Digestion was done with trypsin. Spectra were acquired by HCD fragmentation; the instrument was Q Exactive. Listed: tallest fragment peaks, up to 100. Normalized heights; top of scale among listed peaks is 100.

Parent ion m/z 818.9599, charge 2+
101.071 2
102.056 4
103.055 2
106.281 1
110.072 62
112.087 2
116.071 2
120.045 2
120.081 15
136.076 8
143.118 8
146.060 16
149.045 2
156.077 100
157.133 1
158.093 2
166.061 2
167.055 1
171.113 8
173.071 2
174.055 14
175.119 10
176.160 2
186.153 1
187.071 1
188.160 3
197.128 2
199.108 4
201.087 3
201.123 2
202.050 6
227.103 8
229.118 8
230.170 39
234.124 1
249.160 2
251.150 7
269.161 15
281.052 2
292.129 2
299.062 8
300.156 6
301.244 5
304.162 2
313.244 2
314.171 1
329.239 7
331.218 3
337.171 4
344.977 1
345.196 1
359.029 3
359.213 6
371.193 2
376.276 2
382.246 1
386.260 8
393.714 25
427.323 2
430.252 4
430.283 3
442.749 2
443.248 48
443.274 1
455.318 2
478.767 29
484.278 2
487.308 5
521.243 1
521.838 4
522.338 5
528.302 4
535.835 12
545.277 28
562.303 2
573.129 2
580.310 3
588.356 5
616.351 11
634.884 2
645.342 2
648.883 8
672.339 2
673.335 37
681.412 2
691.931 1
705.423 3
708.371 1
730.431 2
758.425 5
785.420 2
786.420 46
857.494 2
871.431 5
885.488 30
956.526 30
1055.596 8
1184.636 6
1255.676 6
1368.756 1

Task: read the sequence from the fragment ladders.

In neutral form, the 2+ precursor at m/z 818.9599 has a mass of 1635.905 Da.

y series, reading in from the C-terminus, initial value water plus a proton (19.018):
y1 156.077: +137.059 = H
y2 269.161: +113.084 = L/I
y3 382.246: +113.085 = L/I
From the last y ion up to MH+: 1254.67 = residues left unassigned

b ions read from the N-terminal end; the starting point is a proton (1.007):
b1 359.213: +358.206 = E with the terminal +229.16
b2 430.252: +71.039 = A
b3 545.277: +115.025 = D
b4 673.335: +128.058 = Q
b5 786.420: +113.085 = L/I
b6 885.488: +99.068 = V
b7 956.526: +71.038 = A
b8 1055.596: +99.070 = V
b9 1184.636: +129.040 = E
b10 1255.676: +71.040 = A
b11 1368.756: +113.080 = L/I
Beyond the last b ion, up to the whole peptide (MH+, less water): 250.15 = a gap, perhaps H + L/I

This spectrum was matched to (+229.16)-EADQLVAVEALIH, which has a computed mass of 1635.903 Da. Note that the steps do not separate L from I.

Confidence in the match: 99%
Labelled peaks: 101.071 imm(Q), 102.056 imm(E), 110.072 imm(H), 143.118 int VA-CO, 156.077 y1, 171.113 int VA, 187.071 int AD, 201.087 int EA, 201.123 int VE-CO, 229.118 int VE, 230.170 intact tag, 251.150 y2-H2O, 269.161 y2, 300.156 int AVE, 314.171 int EAL, 331.218 a1, 359.213 b1, 371.193 int AVEA, 382.246 y3, 430.252 b2, 545.277 b3, 645.342 a4, 673.335 b4, 758.425 a5, 786.420 b5, 857.494 a6, 885.488 b6, 956.526 b7, 1055.596 b8, 1184.636 b9, 1255.676 b10, 1368.756 b11